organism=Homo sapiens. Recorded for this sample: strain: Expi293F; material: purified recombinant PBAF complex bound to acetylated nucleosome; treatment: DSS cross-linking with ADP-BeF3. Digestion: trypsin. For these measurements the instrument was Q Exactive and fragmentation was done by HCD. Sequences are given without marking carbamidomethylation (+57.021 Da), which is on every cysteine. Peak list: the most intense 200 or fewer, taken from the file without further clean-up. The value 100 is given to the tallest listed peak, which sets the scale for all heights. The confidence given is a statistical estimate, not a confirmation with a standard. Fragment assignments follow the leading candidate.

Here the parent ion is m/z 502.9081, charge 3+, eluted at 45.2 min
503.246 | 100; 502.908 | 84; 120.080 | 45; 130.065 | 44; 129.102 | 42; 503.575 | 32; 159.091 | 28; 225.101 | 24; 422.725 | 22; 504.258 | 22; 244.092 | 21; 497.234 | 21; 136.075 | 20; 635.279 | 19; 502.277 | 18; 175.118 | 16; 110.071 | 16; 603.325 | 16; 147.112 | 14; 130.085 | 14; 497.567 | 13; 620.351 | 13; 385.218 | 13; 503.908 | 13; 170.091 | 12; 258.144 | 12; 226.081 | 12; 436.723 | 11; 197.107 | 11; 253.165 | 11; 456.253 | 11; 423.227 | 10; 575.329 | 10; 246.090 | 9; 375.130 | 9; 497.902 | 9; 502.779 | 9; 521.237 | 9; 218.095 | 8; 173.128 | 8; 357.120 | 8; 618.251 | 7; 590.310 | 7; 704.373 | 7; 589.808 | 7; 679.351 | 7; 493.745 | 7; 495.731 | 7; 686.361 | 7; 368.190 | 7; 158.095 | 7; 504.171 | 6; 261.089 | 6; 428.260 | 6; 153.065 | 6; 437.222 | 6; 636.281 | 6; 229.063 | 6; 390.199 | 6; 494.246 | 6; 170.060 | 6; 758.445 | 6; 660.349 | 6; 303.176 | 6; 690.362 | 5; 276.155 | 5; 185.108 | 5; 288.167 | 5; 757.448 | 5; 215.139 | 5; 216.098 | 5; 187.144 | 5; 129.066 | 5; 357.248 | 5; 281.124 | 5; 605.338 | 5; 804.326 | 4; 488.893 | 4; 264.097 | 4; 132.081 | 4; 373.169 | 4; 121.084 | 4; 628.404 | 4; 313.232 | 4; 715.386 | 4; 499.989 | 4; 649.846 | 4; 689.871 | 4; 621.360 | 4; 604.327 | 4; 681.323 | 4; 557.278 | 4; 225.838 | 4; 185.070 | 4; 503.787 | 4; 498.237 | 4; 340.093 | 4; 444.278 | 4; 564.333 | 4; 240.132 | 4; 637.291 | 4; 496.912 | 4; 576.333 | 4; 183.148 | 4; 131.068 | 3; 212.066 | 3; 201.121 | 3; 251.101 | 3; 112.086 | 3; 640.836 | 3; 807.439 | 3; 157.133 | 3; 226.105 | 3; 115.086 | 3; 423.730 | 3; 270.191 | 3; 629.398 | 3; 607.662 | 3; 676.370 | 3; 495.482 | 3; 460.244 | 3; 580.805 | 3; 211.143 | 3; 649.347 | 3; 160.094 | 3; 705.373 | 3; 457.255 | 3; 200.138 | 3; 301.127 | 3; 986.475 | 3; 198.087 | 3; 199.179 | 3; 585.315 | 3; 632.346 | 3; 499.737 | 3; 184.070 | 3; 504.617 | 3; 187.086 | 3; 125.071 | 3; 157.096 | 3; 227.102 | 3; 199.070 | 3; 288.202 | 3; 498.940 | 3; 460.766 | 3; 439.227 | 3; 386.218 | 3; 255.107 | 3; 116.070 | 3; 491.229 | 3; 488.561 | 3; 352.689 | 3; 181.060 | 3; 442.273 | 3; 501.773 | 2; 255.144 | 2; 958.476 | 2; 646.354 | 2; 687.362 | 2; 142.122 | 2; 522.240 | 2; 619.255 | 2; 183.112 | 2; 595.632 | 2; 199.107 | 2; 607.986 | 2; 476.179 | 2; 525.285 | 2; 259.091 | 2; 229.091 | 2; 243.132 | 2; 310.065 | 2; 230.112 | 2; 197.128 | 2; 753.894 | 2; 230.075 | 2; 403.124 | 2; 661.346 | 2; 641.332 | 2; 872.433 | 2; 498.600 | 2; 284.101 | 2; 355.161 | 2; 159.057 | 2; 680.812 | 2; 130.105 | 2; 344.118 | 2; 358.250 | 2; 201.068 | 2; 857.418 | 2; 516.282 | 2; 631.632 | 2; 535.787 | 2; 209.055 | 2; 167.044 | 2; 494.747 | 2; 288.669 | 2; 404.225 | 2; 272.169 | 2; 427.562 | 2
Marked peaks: 147.112 y1, 276.155 y2, 390.199 y3, 521.237 y4, 635.279 y5, 270.191 b2, 385.218 b3, 456.253 b4, 603.325 b5, 686.361 b6, 872.433 b7, 436.723 b7^2, 986.475 b8, 493.745 b8^2, 680.812 b11^2, 129.102 y1-H2O, 130.085 y1-NH3, 258.144 y2-H2O, 373.169 y3-NH3, 187.086 y3-NH3^2, 618.251 y5-NH3, 804.326 y6-NH3, 253.165 b2-NH3, 368.190 b3-NH3, 439.227 b4-NH3, 585.315 b5-H2O, 428.260 a4, 575.329 a5, 497.234 precursor-NH3^3, 502.908 precursor^3, 357.120 int MNE-H2O, 375.130 int MNE, 112.086 imm. R-NH3, 120.080 imm. F, 159.091 imm. W, 121.084 imm. F 13C, 130.105 y1-H2O 13C, 160.094 imm. W 13C, 386.218 b3 13C, 437.222 b7^2 13C, 457.255 b4 13C, 494.246 b8^2 13C, 494.747 b8^2 13C2, 497.567 precursor-NH3^3 13C, 497.902 precursor-NH3^3 13C2, 498.237 precursor-NH3^3 13C3, 503.246 precursor^3 13C, 503.575 precursor^3 13C2, 503.908 precursor^3 13C3, 522.240 y4 13C, 576.333 a5 13C, 604.327 b5 13C, 619.255 y5-NH3 13C, 636.281 y5 13C, 687.362 b6 13C
Best match: LRDAFT[Dehydrated]WNMNEK
Confidence: 85%
Chemical formula: C67H99N19O19S
Monoisotopic mass: 1505.7085 Da
Mass error: -4.0 ppm
Intensity explained: 48%
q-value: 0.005
Taxon: Homo sapiens